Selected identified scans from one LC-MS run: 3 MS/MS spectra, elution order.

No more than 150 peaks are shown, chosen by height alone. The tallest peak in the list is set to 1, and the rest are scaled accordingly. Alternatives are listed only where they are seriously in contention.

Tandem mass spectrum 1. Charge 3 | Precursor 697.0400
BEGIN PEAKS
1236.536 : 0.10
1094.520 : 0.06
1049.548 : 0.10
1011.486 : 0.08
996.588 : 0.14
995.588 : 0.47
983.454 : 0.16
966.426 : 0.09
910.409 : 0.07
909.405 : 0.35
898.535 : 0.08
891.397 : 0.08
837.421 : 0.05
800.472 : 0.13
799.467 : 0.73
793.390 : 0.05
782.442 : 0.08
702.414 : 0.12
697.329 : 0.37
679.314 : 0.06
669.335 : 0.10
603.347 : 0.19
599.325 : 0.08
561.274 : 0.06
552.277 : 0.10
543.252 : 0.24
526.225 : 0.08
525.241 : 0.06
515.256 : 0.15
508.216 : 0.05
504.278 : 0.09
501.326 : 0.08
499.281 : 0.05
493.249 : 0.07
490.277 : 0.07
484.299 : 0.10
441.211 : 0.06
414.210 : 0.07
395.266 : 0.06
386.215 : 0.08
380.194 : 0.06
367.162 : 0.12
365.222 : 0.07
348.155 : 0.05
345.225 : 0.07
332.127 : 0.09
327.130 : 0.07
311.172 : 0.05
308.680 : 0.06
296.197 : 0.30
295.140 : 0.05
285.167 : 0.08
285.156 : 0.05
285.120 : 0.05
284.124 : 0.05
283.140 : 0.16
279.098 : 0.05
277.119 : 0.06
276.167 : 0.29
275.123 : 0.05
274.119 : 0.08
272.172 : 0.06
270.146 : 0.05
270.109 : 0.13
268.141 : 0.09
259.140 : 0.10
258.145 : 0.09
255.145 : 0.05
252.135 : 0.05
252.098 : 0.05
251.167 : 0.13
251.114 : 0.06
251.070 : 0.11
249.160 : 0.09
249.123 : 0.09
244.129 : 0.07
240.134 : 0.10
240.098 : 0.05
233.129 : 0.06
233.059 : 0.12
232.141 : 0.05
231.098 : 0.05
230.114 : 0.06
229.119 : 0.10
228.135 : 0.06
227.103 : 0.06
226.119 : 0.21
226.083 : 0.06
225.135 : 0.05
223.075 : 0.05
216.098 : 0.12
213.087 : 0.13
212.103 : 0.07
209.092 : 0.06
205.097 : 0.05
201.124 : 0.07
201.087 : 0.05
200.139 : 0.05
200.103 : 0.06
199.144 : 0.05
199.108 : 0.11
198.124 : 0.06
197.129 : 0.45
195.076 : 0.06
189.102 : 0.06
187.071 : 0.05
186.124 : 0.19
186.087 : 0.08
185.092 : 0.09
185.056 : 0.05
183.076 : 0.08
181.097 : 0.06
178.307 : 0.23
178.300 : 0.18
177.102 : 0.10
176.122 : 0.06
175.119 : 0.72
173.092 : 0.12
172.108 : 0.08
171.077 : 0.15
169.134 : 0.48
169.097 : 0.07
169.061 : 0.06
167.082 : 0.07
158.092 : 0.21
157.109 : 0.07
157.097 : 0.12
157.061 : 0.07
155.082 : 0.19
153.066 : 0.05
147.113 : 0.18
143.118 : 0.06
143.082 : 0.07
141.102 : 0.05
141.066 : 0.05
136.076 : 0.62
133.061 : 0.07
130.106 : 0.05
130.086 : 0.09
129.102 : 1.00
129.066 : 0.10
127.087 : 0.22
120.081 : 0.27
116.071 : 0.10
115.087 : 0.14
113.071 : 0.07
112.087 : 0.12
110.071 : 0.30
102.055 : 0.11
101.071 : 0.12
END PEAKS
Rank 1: QREEPGPDGKPVPVVVETR - near certain
Elemental formula: C90H149N27O30; Error: +0.9 ppm; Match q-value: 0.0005; Protein match: Calponin-homology (CH) domain-containing protein (O3P69_019218, A0AAW0SWZ8); Protein positions: 1051-1069; Stretches of unproven order: Q1-R2, P5-D8, V16-E17
Labelled peaks:
m/z 175.119: y1+
m/z 276.167: y2+
m/z 504.278: y4+
m/z 603.347: y5+
m/z 702.414: y6+
m/z 799.467: y7+
m/z 898.535: y8+
m/z 995.588: y9+
m/z 285.167: b2+
m/z 414.210: b3+
m/z 543.252: b4+
m/z 909.405: b8+
m/z 966.426: b9+
m/z 1094.520: b10+
m/z 157.109: y1-H2O+
m/z 158.092: y1-NH3+
m/z 259.140: y2-NH3+
m/z 244.129: y4-NH3++
m/z 782.442: y7-NH3+
m/z 268.141: b2-NH3+
m/z 525.241: b4-H2O+
m/z 526.225: b4-NH3+
m/z 679.314: b6-H2O+
m/z 891.397: b8-H2O+
m/z 101.071: a1+
m/z 386.215: a3+
m/z 515.256: a4+
m/z 252.135: internal PGP
m/z 270.109: internal GPD
m/z 284.124: internal EPG
m/z 296.197: internal VPV
m/z 327.130: internal GPDG
m/z 367.162: internal PGPD
m/z 395.266: internal VPVV
m/z 552.277: internal PGPDGK
m/z 102.055: imm. E
m/z 112.087: imm. R-NH3
m/z 176.122: y1+ isotope
m/z 800.472: y7+ isotope
m/z 910.409: b8+ isotope
m/z 996.588: y9+ isotope

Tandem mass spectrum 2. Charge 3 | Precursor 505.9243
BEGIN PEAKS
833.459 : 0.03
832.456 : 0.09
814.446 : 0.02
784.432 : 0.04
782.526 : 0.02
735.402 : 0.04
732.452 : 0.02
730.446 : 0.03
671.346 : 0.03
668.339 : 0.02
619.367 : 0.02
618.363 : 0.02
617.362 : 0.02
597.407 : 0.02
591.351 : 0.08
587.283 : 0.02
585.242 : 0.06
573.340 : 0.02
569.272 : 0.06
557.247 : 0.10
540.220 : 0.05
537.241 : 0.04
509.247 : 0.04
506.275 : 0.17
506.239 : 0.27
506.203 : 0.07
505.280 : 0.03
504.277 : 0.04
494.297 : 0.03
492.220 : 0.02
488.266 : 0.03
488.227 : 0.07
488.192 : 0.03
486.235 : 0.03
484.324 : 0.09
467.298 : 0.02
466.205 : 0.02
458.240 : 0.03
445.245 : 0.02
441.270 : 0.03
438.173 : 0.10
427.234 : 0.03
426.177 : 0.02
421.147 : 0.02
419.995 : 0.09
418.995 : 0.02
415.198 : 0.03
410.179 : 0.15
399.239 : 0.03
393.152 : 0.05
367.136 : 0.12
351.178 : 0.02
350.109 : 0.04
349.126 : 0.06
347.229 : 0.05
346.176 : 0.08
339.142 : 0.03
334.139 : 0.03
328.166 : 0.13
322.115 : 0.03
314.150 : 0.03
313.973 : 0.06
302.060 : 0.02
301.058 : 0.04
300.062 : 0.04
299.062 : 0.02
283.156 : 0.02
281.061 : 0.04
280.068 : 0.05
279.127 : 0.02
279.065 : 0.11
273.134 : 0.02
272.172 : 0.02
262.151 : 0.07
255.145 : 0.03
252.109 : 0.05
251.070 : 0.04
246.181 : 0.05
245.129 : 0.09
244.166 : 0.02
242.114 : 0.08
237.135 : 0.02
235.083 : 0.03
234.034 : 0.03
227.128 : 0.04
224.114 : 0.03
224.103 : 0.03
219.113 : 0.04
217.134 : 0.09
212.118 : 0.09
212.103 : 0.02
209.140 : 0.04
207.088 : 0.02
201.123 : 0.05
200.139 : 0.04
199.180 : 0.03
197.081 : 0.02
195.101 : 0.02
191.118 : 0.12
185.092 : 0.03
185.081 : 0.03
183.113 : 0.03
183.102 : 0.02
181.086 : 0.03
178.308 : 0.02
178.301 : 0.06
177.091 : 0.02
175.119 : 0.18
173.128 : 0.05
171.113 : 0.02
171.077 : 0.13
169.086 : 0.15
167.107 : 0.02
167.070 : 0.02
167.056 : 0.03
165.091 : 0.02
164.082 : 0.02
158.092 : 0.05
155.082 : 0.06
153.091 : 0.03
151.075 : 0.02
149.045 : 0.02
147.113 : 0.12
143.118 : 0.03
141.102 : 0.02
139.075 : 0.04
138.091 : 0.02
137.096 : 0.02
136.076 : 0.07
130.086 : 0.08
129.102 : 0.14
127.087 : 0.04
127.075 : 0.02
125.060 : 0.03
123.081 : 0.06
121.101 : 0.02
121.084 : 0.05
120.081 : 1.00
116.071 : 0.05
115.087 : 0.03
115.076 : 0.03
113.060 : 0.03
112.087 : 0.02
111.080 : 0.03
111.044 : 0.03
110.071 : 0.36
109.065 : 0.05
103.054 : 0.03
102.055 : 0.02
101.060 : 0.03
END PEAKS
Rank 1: FADNHVPGSPFTVK - near certain
Elemental formula: C70H102N18O20; Error: -0.5 ppm; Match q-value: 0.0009; Stretches of unproven order: F1-A2, N4-H5, G8-S9
Labelled peaks:
m/z 147.113: y1+
m/z 246.181: y2+
m/z 347.229: y3+
m/z 494.297: y4+
m/z 591.351: y5+
m/z 735.402: y7+
m/z 832.456: y8+
m/z 219.113: b2+
m/z 334.139: b3+
m/z 585.242: b5+
m/z 129.102: y1-H2O+
m/z 130.086: y1-NH3+
m/z 573.340: y5-H2O+
m/z 814.446: y8-H2O+
m/z 191.118: a2+
m/z 557.247: a5+
m/z 224.103: internal PGS-H2O
m/z 242.114: internal PGS
m/z 328.166: internal PFT-H2O
m/z 346.176: internal PFT
m/z 351.178: internal NHV
m/z 367.136: internal DNH
m/z 438.173: internal ADNH
m/z 445.245: internal PFTV
m/z 466.205: internal DNHV
m/z 486.235: internal PGSPF
m/z 587.283: internal PGSPFT
m/z 110.071: imm. H
m/z 120.081: imm. F
m/z 121.084: imm. F isotope
m/z 833.459: y8+ isotope

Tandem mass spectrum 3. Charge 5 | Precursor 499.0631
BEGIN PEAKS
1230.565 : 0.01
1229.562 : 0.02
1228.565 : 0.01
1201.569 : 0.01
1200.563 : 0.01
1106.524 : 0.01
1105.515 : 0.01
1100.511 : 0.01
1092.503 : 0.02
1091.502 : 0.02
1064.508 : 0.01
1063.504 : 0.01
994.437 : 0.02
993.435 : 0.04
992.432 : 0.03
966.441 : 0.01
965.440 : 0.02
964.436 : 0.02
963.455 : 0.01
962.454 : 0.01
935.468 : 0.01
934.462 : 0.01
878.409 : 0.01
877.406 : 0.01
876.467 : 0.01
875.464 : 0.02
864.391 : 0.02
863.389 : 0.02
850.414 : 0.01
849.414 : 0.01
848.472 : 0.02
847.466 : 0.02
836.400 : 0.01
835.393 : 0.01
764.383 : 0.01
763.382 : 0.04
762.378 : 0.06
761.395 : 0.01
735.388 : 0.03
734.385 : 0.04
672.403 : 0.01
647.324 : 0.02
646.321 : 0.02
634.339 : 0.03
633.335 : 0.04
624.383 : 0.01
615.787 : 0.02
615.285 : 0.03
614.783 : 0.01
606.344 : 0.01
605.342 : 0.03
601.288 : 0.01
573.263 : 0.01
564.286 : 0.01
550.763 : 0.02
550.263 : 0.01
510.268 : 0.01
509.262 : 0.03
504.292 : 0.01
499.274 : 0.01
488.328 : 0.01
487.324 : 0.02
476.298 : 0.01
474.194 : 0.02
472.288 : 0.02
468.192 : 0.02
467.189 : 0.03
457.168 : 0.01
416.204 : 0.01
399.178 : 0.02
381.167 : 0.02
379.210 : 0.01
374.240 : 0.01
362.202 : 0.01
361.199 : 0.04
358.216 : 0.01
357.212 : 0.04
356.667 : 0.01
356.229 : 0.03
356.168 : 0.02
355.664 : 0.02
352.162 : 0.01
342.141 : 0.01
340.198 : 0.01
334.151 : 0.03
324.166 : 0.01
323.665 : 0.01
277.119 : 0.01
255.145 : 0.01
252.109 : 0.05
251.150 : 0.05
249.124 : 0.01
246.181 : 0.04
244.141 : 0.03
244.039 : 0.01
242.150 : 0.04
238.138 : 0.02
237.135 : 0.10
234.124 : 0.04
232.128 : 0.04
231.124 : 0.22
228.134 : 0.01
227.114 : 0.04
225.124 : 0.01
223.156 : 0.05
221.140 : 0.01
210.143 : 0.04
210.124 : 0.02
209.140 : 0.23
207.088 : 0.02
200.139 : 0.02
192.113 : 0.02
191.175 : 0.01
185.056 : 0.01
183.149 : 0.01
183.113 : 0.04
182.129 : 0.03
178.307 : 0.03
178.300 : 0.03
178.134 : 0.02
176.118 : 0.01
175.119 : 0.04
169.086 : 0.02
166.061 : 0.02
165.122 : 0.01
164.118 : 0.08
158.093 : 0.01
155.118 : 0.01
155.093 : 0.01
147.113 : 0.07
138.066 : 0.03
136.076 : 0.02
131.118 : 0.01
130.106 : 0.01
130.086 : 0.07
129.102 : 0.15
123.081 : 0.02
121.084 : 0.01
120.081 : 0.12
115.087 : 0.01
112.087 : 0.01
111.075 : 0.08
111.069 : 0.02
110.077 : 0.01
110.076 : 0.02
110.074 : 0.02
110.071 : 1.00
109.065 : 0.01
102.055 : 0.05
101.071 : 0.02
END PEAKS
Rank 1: HVDDSRIFEELHNFKHIQVK - near certain
Elemental formula: C112H171N33O32; Error: +0.9 ppm; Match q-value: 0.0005; Protein match: Tyrosinase copper-binding domain-containing protein (O3P69_015327, A0AAW0T6A2); Protein positions: 650-669; Stretches of unproven order: H1-V2, S5-R6, I7-E9, L11-K15
Labelled peaks:
m/z 147.113: y1+
m/z 246.181: y2+
m/z 374.240: y3+
m/z 487.324: y4+
m/z 624.383: y5+
m/z 237.135: b2+
m/z 352.162: b3+
m/z 467.189: b4+
m/z 355.664: b6++
m/z 550.263: b9++
m/z 1228.565: b10+
m/z 614.783: b10++
m/z 934.462: b15++
m/z 129.102: y1-H2O+
m/z 130.086: y1-NH3+
m/z 356.229: y3-H2O+
m/z 357.212: y3-NH3+
m/z 334.151: b3-H2O+
m/z 209.140: a2+
m/z 1200.563: a10+
m/z 200.139: internal QV-CO
m/z 223.156: internal LH-CO
m/z 228.134: internal QV
m/z 242.150: internal IQ
m/z 244.141: internal SR
m/z 249.124: internal FE-CO
m/z 251.150: internal LH
m/z 252.109: internal HN
m/z 277.119: internal FE
m/z 379.210: internal HIQ
m/z 399.178: internal HNF
m/z 474.194: internal DDSR
m/z 504.292: internal SRIF
m/z 101.071: imm. Q
m/z 102.055: imm. E
m/z 110.071: imm. H
m/z 112.087: imm. R-NH3
m/z 120.081: imm. F
m/z 121.084: imm. F isotope
m/z 130.106: y1-H2O+ isotope
m/z 210.143: a2+ isotope
m/z 238.138: b2+ isotope
m/z 356.168: b6++ isotope
m/z 356.667: b6++ 2nd isotope
m/z 358.216: y3-NH3+ isotope
m/z 468.192: b4+ isotope
m/z 488.328: y4+ isotope
m/z 1201.569: a10+ isotope

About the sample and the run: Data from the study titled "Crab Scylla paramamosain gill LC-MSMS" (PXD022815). This one is from Scylla paramamosain. Gill proteins extracted with 8 M urea and sonication, cleaned up, separated by SDS-PAGE in five fractions, in-gel trypsin digestion, fractions pooled; C18 nanoLC with 194 min gradient on Orbitrap Fusion Lumos, DDA HCD; MaxQuant LFQ. The digest was prepared with trypsin. The measurements used Orbitrap Fusion Lumos as the mass spectrometer and HCD for fragmentation.